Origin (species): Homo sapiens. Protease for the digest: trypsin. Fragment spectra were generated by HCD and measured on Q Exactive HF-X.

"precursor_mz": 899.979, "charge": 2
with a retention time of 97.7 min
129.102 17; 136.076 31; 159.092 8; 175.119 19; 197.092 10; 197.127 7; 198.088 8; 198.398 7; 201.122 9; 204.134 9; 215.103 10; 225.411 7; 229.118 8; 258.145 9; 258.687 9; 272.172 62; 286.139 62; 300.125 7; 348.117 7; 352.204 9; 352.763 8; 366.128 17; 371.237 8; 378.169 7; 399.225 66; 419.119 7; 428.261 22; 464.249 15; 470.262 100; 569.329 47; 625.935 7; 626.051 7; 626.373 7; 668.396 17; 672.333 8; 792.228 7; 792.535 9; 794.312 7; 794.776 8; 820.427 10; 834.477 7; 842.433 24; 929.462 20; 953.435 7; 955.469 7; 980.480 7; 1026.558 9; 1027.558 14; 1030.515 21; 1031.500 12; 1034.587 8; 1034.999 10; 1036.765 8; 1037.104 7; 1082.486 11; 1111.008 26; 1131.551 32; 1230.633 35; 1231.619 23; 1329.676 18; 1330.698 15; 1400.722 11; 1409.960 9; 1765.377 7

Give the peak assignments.
175.119 is y1, 272.172 is y2, 371.237 is y3, 428.261 is y4, 672.333 is y6, 842.433 is y8, 929.462 is y9, 1030.515 is y10, 1131.551 is y11, 1230.633 is y12, 1400.722 is y14, 215.103 is b2, 286.139 is b3, 399.225 is b4, 470.262 is b5, 569.329 is b6, 668.396 is b7, 197.092 is b2-H2O, 258.145 is a3, 197.127 is int VP, 201.122 is int VT

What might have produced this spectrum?
  (ac)-TAALAVVTTSGLEDGVPR: 0.99

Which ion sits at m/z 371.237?
You are looking at y3 at m/z 371.237, which corresponds to the last 3 residues (VPR), charge 1+.

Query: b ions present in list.
b2, b3, b4, b5, b6 and b7.